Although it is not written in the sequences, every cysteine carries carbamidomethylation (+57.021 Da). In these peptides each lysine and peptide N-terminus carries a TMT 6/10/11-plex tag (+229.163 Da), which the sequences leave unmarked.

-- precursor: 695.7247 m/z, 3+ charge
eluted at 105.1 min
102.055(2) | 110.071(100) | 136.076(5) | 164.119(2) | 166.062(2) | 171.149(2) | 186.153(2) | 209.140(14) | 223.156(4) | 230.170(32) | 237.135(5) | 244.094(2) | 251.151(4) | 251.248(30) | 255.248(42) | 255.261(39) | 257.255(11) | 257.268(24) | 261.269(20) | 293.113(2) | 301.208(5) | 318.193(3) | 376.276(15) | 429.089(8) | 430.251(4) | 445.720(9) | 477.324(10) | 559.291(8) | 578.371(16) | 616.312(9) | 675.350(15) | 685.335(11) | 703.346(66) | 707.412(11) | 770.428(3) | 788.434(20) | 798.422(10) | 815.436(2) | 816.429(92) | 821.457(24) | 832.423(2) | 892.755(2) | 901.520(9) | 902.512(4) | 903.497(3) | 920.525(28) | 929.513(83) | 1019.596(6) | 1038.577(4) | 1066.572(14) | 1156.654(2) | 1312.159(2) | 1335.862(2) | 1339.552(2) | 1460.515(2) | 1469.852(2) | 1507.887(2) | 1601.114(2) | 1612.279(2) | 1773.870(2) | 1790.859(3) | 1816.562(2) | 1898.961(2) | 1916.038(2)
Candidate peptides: {"AEEGSLLHVVNETTK": "99%"}
PTMs: only the fixed ones
Chemical formula: C85[13C]8H155N21[15N]2O30
Theoretical neutral mass: 2084.1519 Da
Mass error: +0.2 ppm
Bond coverage: 14 of 14
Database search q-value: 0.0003
Protein: Mitochondrial carrier homolog 2 (A0A3Q2E5F9)
Ion assignments:
* 376.276 = y1
* 477.324 = y2
* 578.371 = y3
* 707.412 = y4
* 821.457 = y5
* 920.525 = y6
* 1019.596 = y7
* 1156.654 = y8
* 1469.852 = y11
* 301.208 = b1
* 430.251 = b2
* 559.291 = b3
* 616.312 = b4
* 703.346 = b5
* 816.429 = b6
* 929.513 = b7
* 1066.572 = b8
* 902.512 = y6-H2O
* 903.497 = y6-NH3
* 685.335 = b5-H2O
* 798.422 = b6-H2O
* 675.350 = a5
* 788.434 = a6
* 901.520 = a7
* 1038.577 = a8
* 209.140 = internal-HV-CO
* 223.156 = internal-LH-CO
* 237.135 = internal-HV
* 244.094 = internal-NE
* 251.151 = internal-LH
* 102.055 = imm. E
* 110.071 = imm. H
* 230.170 = whole tag

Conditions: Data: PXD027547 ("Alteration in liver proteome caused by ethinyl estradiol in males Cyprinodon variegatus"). The sample analysed here came from Cyprinodon variegatus. Sample details: run type: fraction series; material: liver; sex: male; TMT mix: 5 ethinyl estradiol 100 ng/L pools and 5 solvent control (DMSO) pools; time: 7 days exposure. The protease used was trypsin. Mass spectrometer used: LTQ Orbitrap Elite.